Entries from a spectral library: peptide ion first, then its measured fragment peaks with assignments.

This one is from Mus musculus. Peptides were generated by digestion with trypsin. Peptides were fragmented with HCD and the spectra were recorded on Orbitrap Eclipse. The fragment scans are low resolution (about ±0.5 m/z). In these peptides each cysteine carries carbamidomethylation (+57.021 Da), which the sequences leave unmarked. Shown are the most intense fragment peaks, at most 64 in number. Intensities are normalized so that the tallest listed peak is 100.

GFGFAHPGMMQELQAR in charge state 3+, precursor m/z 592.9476
[177.11 53] a2
[183.19 9]
[199.13 18]
[205.17 11] b2
[211.07 12]
[215.17 7]
[227.09 11]
[228.18 9]
[229.13 7]
[246.13 9] y2
[285.10 8]
[329.20 7]
[340.23 8]
[355.16 53]
[357.24 9]
[358.99 7]
[373.29 11]
[374.28 9]
[385.20 12]
[400.83 8]
[413.22 12]
[475.90 7]
[482.70 10]
[487.44 7] y4
[536.29 14]
[555.22 35]
[565.36 8]
[575.12 9]
[576.54 9]
[580.81 15] y10^2
[583.62 9]
[584.18 31]
[587.22 11] precursor-H2O^3
[588.28 7]
[589.15 7]
[601.85 9]
[616.27 12] y5
[617.18 9]
[636.66 8]
[649.48 18] y11^2
[657.18 13]
[713.42 22]
[714.67 8]
[717.76 7]
[718.39 8]
[744.50 9] y6
[750.82 9]
[758.77 7]
[770.38 9]
[774.58 16]
[783.64 11]
[787.05 100] y14^2
[788.61 9]
[823.26 7]
[832.20 47]
[845.32 15]
[875.72 8]
[942.55 8]
[943.57 9]
[957.49 9]
[958.37 26]
[973.47 10]
[974.51 22]
[1063.62 7] y9
Confidence: 0.99

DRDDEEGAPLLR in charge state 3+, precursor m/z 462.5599
[175.33 10]
[183.08 19]
[187.09 9]
[200.10 13]
[201.09 14]
[202.11 7]
[217.19 7]
[226.23 9]
[243.18 7]
[244.14 11] a2
[247.09 15]
[248.12 7]
[249.73 56] y4^2
[261.06 8]
[262.07 7]
[265.14 8]
[288.26 13] y2
[293.15 7]
[315.12 13]
[316.32 8]
[343.10 48]
[359.15 7] a3
[369.21 9] b3-H2O or y7-H2O^2
[375.47 13]
[377.42 24]
[384.54 8]
[401.27 17] y3
[417.18 15]
[429.32 11]
[431.34 9]
[437.08 9]
[444.31 12]
[445.16 10]
[453.67 21]
[498.41 100] y4
[499.44 16] y4 M+1
[502.18 13] b4
[505.38 7]
[516.34 13]
[532.30 38]
[533.48 17]
[545.20 8]
[555.29 7]
[569.35 13] y5
[576.15 8]
[626.42 26] y6
[631.35 49] b5
[632.42 13] b5 M+1
[635.52 14]
[656.39 9]
[663.36 11]
[664.17 8]
[688.25 7]
[723.42 17]
[724.35 10]
[738.33 7]
[760.33 10] b6
[777.48 10]
[778.43 15]
[793.53 8]
[817.34 50] b7
[818.33 16] b7 M+1
[860.32 11]
[888.48 14]
Confidence: 0.99

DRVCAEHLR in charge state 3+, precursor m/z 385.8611
[175.30 34] y1
[187.18 80]
[195.17 34]
[201.24 39]
[202.04 21]
[212.18 22]
[213.24 52]
[221.12 22]
[225.08 23]
[228.18 34]
[239.16 37]
[252.14 34]
[255.14 66]
[256.25 25]
[272.10 33] b2
[273.15 41]
[274.18 60]
[282.12 25]
[284.13 35]
[285.13 25]
[288.31 66] y2
[292.13 21]
[301.19 100]
[303.16 28]
[304.31 21]
[306.23 23]
[310.28 28]
[313.21 44] y5^2
[325.92 21]
[341.30 21]
[343.18 21] a3
[347.50 44]
[354.28 23] b3-NH3
[356.76 37]
[363.18 30]
[368.16 23]
[369.14 60]
[371.28 60] b3
[379.75 21]
[388.27 27]
[402.22 48]
[403.18 27]
[425.33 71] y3
[427.61 29]
[432.03 26]
[440.50 58]
[449.31 30]
[456.11 45]
[474.20 44]
[488.34 26]
[504.41 29]
[513.34 45]
[514.08 27]
[531.28 52] b4
[536.38 31]
[554.34 34] y4
[574.31 51]
[585.25 31]
[588.32 44]
[602.39 61] b5
[625.32 33] y5
[703.32 22]
[716.48 44]
[731.35 22] b6
Confidence: 0.99

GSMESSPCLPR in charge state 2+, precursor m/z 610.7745
[187.09 7]
[199.11 6]
[201.20 4]
[227.08 5]
[230.16 6]
[233.17 9]
[240.08 4]
[248.15 5] a3
[258.10 28] b3-H2O
[261.08 17]
[272.18 24] y2
[276.08 7]
[321.72 13] y5^2
[330.11 4]
[348.03 7]
[371.36 5]
[377.07 6]
[387.15 7] b4-H2O
[405.32 9] b4
[417.27 7]
[446.26 4]
[447.09 4]
[474.03 5]
[515.16 4]
[517.10 4]
[521.03 5]
[523.33 23]
[526.83 6]
[527.94 4]
[538.72 4]
[543.26 5]
[544.08 4]
[545.39 8] y4
[551.41 4]
[561.59 13]
[574.93 4]
[578.20 4]
[579.10 5]
[587.03 6]
[591.48 5]
[593.13 6]
[601.91 39] precursor-H2O^2
[635.39 5]
[642.42 77] y5
[658.31 4] b7-H2O
[671.85 7]
[729.50 43] y6
[735.38 5]
[763.43 5]
[780.30 8]
[784.39 9]
[785.03 4]
[798.32 4]
[816.51 100] y7
[818.13 6]
[850.41 12]
[892.46 12]
[893.45 8]
[894.59 7]
[927.55 10] y8-H2O
[943.45 5]
[945.44 53] y8
[946.09 4]
[963.63 10]
Confidence: 0.99

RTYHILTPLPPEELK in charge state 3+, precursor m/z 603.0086
[183.19 19]
[185.09 32]
[187.09 25]
[207.23 15]
[215.18 18]
[217.17 14]
[235.13 17]
[243.16 19] y2-NH3
[272.27 13]
[279.63 14] b4^2
[288.09 14]
[300.15 34]
[326.18 17]
[336.39 29] b5^2
[361.27 17]
[363.25 16]
[383.18 16]
[392.83 15]
[401.27 25]
[434.27 46] b7-H2O^2
[443.11 16]
[444.77 21]
[453.32 16]
[466.30 18]
[490.22 14]
[491.48 100]
[501.95 42]
[511.34 15]
[529.05 31]
[536.32 14]
[537.45 48]
[558.38 28] b4
[559.44 15]
[577.36 79]
[578.39 34]
[585.14 43]
[594.09 46]
[597.31 15]
[628.25 16]
[638.39 28]
[639.32 14]
[641.47 19]
[676.45 76]
[677.60 30]
[698.91 14]
[712.45 43] y6
[725.47 96]
[726.58 30]
[775.15 23]
[783.87 16]
[784.44 18] b6
[787.57 26]
[792.79 15]
[804.43 37]
[805.57 21]
[824.53 18]
[829.47 17]
[905.48 55]
[906.39 21]
[922.58 27] y8
[1020.52 40]
[1021.48 16]
[1023.75 18] y9
[1071.72 20]
Confidence: 0.98

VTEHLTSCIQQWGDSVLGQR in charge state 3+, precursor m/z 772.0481
[185.10 39]
[187.09 41]
[201.22 56] b2
[215.17 31]
[234.18 44] b4^2
[244.07 20]
[284.07 28]
[302.15 27] a3
[330.21 27] b3
[331.38 25]
[343.20 30]
[347.23 23]
[360.34 21] y3
[371.17 36]
[442.19 35]
[455.79 22]
[464.20 21]
[473.22 36] y4
[489.52 22]
[509.09 24]
[535.05 22]
[543.87 38]
[546.71 25]
[555.61 21]
[557.04 22]
[564.23 36]
[591.28 21]
[606.05 21]
[612.40 20]
[615.50 24]
[628.74 28]
[649.46 33] b11^2
[659.29 37] y6
[663.51 20]
[681.40 21] b6
[686.44 22]
[687.09 25]
[695.05 21]
[711.13 21]
[723.25 20]
[744.35 27]
[754.30 25]
[763.05 42]
[764.14 23]
[765.66 22]
[774.67 45]
[817.34 20] y14^2
[818.30 38]
[819.42 25]
[831.43 100] y8
[831.98 20]
[832.36 19]
[917.72 20]
[924.90 41] y16^2
[928.50 68] b8
[929.40 26] b8 M+1
[1006.61 38] b18^2
[1007.55 94]
[1008.50 20]
[1017.54 80] y9
[1018.65 28] y9 M+1
[1029.31 29]
[1041.53 46] b9
[1042.70 20] b9 M+1
Confidence: 0.99